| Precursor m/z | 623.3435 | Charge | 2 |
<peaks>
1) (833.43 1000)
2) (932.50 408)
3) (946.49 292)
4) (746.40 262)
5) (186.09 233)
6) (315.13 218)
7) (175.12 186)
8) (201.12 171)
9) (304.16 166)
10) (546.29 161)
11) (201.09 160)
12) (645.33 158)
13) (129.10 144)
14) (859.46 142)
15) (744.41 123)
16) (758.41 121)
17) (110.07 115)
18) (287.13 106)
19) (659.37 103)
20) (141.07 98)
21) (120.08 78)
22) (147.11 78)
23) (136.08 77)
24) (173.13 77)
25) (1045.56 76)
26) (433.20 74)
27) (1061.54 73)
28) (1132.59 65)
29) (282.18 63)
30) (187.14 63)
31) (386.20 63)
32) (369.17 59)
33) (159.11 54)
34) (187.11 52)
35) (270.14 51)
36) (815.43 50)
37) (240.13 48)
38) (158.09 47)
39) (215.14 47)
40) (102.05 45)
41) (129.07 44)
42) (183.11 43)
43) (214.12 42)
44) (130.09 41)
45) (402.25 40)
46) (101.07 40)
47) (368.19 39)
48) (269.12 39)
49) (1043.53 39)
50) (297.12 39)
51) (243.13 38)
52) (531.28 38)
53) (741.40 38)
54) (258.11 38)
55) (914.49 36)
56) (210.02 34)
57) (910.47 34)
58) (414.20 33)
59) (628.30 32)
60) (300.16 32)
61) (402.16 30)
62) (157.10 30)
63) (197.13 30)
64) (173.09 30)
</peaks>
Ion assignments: y1 = 175.12, y3 = 402.25, y4 = 531.28, y5 = 645.33, y6 = 758.41, y7 = 859.46, y8 = 946.49, y9 = 1045.56, y10 = 1132.59, b2 = 201.12, y1-NH3 = 158.09, y5-NH3 = 628.30, b2-H2O = 183.11, b3-H2O = 282.18, a2 = 173.13, imm E = 102.05
Proposed peptides:
1. LSVSTINELNR | confident
Modified residues: none | Molecular formula: C52H92N16O19 | Calculated mass: 1244.6725 Da | Precursor error: -0.0 ppm | Intensity explained: 25% | Bond coverage: 9 of 10 | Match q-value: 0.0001 | Measured neutral mass: 1244.672 Da | Order taken from the database: L9-N10

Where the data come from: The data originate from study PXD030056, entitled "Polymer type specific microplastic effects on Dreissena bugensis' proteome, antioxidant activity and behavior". Source species: Dreissena rostriformis bugensis. Sample details: material: digestive gland. The enzyme used for digestion was trypsin. Acquired on Q Exactive HF-X.